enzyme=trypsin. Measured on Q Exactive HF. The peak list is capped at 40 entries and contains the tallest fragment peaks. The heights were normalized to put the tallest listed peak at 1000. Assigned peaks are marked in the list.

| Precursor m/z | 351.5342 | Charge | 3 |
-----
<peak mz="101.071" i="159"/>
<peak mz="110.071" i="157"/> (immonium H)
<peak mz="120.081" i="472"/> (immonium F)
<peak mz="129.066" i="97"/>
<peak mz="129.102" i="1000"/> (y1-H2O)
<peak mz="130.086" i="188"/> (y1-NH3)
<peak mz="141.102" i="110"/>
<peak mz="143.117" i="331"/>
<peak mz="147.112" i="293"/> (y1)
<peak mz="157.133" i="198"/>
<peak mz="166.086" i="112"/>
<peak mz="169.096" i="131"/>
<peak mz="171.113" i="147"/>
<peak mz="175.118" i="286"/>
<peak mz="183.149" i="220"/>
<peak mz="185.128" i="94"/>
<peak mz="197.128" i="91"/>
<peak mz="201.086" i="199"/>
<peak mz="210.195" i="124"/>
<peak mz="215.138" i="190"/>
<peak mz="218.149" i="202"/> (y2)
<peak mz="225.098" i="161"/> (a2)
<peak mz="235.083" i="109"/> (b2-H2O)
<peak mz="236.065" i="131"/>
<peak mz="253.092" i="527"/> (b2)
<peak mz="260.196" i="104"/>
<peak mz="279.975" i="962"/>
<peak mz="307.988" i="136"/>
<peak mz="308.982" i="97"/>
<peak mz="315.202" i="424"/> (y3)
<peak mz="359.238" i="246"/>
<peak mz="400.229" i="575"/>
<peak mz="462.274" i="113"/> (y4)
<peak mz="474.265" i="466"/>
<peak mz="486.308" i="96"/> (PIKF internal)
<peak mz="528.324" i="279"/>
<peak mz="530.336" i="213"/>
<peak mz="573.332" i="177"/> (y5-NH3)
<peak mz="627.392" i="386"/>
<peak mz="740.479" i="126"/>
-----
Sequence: DHPIKFPAK
Confidence: confident, 99%
Not ruled out: none in contention
PTMs: none
Molecular formula: C50H77N13O12
Calculated monoisotopic mass: 1051.5815 Da
Precursor error: -0.7 ppm
Matched intensity: 39%
Bonds covered: 5 of 8
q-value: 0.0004
Likely interfering peptide: LAEIVKPQR, charge 3, m/z 351.89; its peaks: 175.118: y1 | 185.128: b2 | 400.229: y3 | 528.324: y4 | 627.392: y5 | 740.479: y6